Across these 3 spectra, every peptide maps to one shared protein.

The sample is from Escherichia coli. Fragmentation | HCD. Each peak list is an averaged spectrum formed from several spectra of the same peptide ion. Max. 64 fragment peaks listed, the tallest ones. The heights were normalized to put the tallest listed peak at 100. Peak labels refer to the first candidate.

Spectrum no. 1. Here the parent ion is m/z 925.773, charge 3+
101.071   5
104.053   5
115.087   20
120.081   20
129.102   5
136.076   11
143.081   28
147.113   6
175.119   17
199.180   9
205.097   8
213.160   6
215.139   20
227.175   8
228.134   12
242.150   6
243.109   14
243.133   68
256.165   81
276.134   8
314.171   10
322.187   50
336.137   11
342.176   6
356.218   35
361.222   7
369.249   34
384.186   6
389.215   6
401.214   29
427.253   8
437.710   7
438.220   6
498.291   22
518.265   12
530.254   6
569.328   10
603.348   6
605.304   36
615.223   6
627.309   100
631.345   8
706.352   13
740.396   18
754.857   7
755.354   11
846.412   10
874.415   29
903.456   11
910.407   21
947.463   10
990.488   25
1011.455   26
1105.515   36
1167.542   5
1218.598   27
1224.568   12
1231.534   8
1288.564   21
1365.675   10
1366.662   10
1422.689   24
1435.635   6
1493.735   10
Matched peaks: 101.071 imm. Q | 104.053 imm. M | 115.087 a1 | 120.081 imm. F | 136.076 imm. Y | 143.081 b1 | 175.119 y1 | 256.165 b2 | 314.171 IEA internal | 322.187 y2 | 342.176 NQV internal | 356.218 LIE internal | 369.249 b3 | 427.253 LIEA internal | 498.291 b4 | 569.328 b5 | 605.304 y5 | 706.352 y6 | 846.412 y8-CH4SO | 910.407 y8 | 947.463 y9-CH4SO | 1011.455 y9 | 1167.542 y11-CH4SO | 1224.568 y12-CH4SO | 1231.534 y11 | 1288.564 y12 | 1435.635 y13
Shortlist:
- [+43.0058]-VLIEATSNQVNQFGGYTGM[+15.9949]TPADFR [near certain, 99%]

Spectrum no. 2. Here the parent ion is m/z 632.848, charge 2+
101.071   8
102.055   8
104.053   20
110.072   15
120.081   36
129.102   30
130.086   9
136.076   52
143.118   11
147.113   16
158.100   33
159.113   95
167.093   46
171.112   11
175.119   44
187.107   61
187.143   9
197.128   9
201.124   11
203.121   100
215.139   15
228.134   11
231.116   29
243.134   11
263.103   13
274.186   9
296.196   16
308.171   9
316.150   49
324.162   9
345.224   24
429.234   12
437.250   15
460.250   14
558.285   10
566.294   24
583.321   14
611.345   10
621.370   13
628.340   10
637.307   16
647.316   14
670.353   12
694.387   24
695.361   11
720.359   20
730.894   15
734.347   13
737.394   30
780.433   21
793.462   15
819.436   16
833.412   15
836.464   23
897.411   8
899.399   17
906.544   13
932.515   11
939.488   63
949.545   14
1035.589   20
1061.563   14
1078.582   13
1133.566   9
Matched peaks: 102.055 imm. E | 136.076 imm. Y | 159.113 a2 | 175.119 y1 | 187.107 b2 | 274.186 y2 | 316.150 b3 | 429.234 b4 | 437.250 y3 | 566.294 y4 | 737.394 y5 | 819.436 y6-NH3 | 836.464 y6 | 932.515 y7-NH3 | 949.545 y7 | 1061.563 y8-NH3 | 1078.582 y8
Shortlist:
- SVELVK[+43.0058]EYVR [near certain, 99%]

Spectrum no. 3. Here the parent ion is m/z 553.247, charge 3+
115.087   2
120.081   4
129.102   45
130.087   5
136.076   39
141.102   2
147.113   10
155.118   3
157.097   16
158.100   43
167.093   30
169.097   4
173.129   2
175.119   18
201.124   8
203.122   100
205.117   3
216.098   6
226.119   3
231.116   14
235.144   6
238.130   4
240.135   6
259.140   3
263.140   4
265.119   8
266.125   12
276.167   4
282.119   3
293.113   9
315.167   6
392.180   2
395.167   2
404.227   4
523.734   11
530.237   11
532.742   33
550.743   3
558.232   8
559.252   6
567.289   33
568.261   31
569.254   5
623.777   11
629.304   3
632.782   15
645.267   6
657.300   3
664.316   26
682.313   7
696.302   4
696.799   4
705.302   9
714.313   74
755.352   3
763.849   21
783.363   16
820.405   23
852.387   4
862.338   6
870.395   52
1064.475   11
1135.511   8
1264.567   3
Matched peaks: 136.076 imm. Y | 175.119 y1 | 203.122 a2 | 231.116 b2 | 235.144 VY-CO internal | 238.130 AH[+57.0215]-CO internal | 259.140 y2-NH3 | 263.140 VY internal | 265.119 YE-CO internal | 266.125 AH[+57.0215] internal | 276.167 y2 | 282.119 H[+57.0215]S internal | 293.113 YE internal | 392.180 VYE internal | 395.167 EAH[+57.0215] internal | 404.227 y3 | 523.734 y8-H2O^2 | 532.742 y8^2 | 558.232 YEAH[+57.0215] internal | 559.252 y9-H2O^2 | 567.289 y4 | 568.261 y9^2 | 623.777 y10-H2O^2 | 632.782 y10^2 | 682.313 y5 | 705.302 y11-H2O^2 | 714.313 y11^2 | 763.849 y12^2 | 783.363 y6 | 852.387 y7-H2O | 870.395 y7 | 1064.475 y8 | 1135.511 y9 | 1264.567 y10
Shortlist:
- MVYEAH[+57.0215]STDYQTR [near certain, 99%]

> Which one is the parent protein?
D-tagatose-1,6-bisphosphate aldolase subunit GatZ (gatZ, P0C8J8).

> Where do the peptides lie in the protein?
VLIEATSNQVNQFGGYTGMTPADFR (41-65), SVELVKEYVR (106-115), MVYEAHSTDYQTR (252-264).

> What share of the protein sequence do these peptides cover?
Sequence coverage is 11% (48 of 420 residues).